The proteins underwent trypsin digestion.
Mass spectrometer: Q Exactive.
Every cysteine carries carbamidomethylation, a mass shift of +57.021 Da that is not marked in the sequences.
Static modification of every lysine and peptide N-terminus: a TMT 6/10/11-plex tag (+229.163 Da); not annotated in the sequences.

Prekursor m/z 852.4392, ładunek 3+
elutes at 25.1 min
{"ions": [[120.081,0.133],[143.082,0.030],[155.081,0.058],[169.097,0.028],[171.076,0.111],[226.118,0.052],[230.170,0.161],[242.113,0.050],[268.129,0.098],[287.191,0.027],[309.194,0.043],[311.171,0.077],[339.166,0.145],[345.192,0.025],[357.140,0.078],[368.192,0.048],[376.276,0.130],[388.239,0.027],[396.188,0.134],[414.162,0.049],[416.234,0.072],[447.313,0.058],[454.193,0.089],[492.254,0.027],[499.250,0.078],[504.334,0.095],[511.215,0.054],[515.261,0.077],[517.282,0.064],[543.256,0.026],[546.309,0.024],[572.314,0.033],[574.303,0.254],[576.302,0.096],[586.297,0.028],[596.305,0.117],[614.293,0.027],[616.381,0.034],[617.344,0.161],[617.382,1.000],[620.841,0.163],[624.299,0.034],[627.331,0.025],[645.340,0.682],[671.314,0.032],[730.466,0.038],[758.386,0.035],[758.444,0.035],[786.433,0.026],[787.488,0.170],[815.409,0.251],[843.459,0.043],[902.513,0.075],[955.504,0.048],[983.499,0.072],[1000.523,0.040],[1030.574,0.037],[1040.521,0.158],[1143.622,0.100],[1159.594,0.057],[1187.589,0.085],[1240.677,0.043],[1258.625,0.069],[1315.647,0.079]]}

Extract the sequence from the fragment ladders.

Precursor at m/z 852.4392 and 3+, hence neutral mass 2554.296 Da.

Start at 19.018 (water plus a proton) and follow the y series from the C-terminus:
y1 376.276: +357.258 = K(+229.16)
y2 447.313: +71.037 = A
y3 504.334: +57.021 = G
y4 617.382: +113.048 = P(+15.99)
y5 730.466: +113.084 = L/I
y6 787.488: +57.022 = G
y7 902.513: +115.025 = D
y? 1030.574: +128.061 = possibly Q, or A + G (order not shown)
y? 1143.622: +113.048 = P(+15.99)
y? 1240.677: +97.055 = P
Mass difference, last y ion to MH+: 1314.63 = a gap, left open

Reading the b ions from the N-terminus, with a proton (1.007) as the start:
b1 287.191: +286.184 = G with the terminal +229.16
b2 416.234: +129.043 = E
b3 517.282: +101.048 = T
b4 574.303: +57.021 = G
b5 645.340: +71.037 = A
b6 758.386: +113.046 = P(+15.99)
b7 815.409: +57.023 = G
b9 983.499: +168.090 = possibly A + P (order not shown)
b10 1040.521: +57.022 = G
b11 1187.589: +147.068 = F
b12 1258.625: +71.036 = A
b13 1315.647: +57.022 = G

Reading, N- to C-terminus: GETGAP[Oxidation]G(168.090 Da)GFAGPP[Oxidation](128.061 Da)DGLP[Oxidation]GAK (unresolved stretches are given as masses). L is written for L/I.

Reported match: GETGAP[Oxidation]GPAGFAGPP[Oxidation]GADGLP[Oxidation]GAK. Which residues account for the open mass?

The gap of 168.090 is PA, calculated 168.090.
The gap of 128.061 is GA, calculated 128.059.
The peptide's calculated mass is 2554.307 Da.

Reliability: high, 90%
Peak annotations:
617.382,y4
645.340,b5
574.303,b4
815.409,b7
787.488,y6
620.841,y11 2+
617.344,a5
230.170,tag ion
1040.521,b10
339.166,AP[Oxidation]GP internal
396.188,P[Oxidation]GPAG internal
120.081,F immonium
376.276,y1
171.076,P[Oxidation]G internal
1143.622,y10
268.129,P[Oxidation]GP internal
504.334,y3
454.193,PP[Oxidation]GAD internal
1187.589,b11
1315.647,b13
357.140,P[Oxidation]GAD internal
902.513,y7
983.499,b9
416.234,b2
1258.625,b12
517.282,b3
447.313,y2
155.081,GP internal
1159.594,a11
511.215,PP[Oxidation]GADG internal
226.118,GPA internal
242.113,GAP[Oxidation] internal
414.162,P[Oxidation]GADG internal
955.504,a9
309.194,y4 2+
1240.677,y11
730.466,y5
1030.574,y9
758.386,b6
572.314,y10 2+
143.082,P[Oxidation]G-CO internal
169.097,PA internal
388.239,a2
287.191,b1
543.256,P[Oxidation]GPAGF internal
627.331,b5-H2O
546.309,a4